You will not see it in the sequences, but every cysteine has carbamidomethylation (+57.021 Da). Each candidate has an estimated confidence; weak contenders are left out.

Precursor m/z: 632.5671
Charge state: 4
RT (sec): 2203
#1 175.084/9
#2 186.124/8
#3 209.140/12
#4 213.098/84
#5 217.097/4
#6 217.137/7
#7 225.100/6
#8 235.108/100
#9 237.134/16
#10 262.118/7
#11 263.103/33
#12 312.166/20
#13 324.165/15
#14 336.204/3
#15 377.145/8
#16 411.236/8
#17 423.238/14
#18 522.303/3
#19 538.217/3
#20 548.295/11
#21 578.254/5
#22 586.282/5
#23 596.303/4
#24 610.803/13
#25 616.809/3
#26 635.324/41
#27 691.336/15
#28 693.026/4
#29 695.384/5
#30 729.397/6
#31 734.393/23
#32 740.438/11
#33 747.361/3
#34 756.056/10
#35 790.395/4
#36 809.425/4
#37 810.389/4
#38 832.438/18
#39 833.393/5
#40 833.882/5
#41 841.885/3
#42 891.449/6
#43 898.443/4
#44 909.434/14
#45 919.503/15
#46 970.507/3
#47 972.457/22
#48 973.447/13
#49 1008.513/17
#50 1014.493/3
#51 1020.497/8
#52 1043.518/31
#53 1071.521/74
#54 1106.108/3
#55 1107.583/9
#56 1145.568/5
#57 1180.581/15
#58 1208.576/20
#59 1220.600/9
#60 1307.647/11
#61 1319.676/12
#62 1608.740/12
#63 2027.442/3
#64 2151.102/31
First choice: DFNPDRLNVHVGEDGKVSHVVHG
Probability correct: 0.99
Calculated monoisotopic mass: 2526.2364 Da; Precursor error: +1.2 ppm; Explained intensity: 72%; Cleavages seen: 14 of 22; Species: Sordaria macrospora; Neutral mass: 2526.239 Da; Stretches of unproven order: D1-F2, P4-N8, G12-E13, G15-K16, H22-G23
Peaks accounted for: 186.124 = internal-GK | 209.140 = internal-VH-CO | 213.098 = y2 | 225.100 = internal-SH | 235.108 = a2 | 237.134 = internal-VH | 262.118 = internal-FN | 263.103 = b2 | 312.166 = y3 | 324.165 = internal-VSH | 336.204 = internal-VHV | 377.145 = b3 | 411.236 = y4 | 423.238 = y8-NH3++ | 548.295 = y5 | 610.803 = y12++ | 635.324 = y6 | 695.384 = internal-PDRLNV | 734.393 = y7 | 747.361 = b13++ | 919.503 = y9 | 972.457 = b8 | 1071.521 = b9 | 1145.568 = y11-H2O | 1180.581 = a10 | 1208.576 = b10 | 1220.600 = y12 | 1307.647 = b11 | 1319.676 = y13 | 1608.740 = b14 | 2151.102 = y20
Likely co-fragmented peptide: MLETVISDNSR [z=2] - 578.254 = y5 | 691.336 = y6 | 891.449 = y8 | 1020.497 = y9

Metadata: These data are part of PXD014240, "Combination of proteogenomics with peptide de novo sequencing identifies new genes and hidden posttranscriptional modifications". Sample organism: Sordaria macrospora. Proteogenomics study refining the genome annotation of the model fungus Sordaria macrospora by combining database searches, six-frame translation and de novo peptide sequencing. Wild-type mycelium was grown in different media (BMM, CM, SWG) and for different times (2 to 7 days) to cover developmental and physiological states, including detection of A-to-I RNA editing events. Recorded for this sample: strain: R19027 (wild type); genotype: wild type; genome: PRJNA391581; material: mycelium; time: 7 days; medium: BMM liquid medium; method: trypsin digestion, pH 8. Peptides were generated by digestion with trypsin.